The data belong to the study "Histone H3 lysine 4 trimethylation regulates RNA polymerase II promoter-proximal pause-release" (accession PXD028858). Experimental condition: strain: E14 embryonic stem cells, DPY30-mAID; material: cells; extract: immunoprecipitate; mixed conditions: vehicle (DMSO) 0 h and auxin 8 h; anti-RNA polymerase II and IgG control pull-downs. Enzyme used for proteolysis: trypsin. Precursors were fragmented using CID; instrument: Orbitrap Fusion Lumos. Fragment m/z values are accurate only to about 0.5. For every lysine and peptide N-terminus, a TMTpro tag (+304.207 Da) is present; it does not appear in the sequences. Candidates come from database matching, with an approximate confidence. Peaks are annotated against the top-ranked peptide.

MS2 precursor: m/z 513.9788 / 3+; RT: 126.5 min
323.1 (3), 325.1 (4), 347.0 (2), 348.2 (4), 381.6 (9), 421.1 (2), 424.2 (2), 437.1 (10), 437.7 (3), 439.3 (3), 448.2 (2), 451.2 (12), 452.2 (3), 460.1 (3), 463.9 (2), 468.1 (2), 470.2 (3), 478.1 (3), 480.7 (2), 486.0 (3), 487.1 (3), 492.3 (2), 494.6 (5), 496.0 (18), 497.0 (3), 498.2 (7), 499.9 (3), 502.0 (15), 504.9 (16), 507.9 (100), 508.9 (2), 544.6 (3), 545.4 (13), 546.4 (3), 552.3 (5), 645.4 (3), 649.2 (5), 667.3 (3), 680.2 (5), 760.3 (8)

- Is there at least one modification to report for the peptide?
  No.

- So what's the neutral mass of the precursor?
  The value is 1538.915 Da, the product of (m/z − 1.00728) and 3.

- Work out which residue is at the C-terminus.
  Lysine [K].

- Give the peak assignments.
  y4-H2O^2 (381.6) | b5^2 (437.1) | y5^2 (448.2) | y1 (451.2) | y1+i (452.2) | p-H2O^3 (507.9) | b7^2 or y7-H2O^2 (545.4) | y2 (552.3) | b3 (645.4) | y3 (667.3)

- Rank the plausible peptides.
  QIVDLDTK
P(correct): 0.99

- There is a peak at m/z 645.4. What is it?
  The annotation at m/z 645.4 is b3, which stands for the first 3 residues (QIV), charge 1+.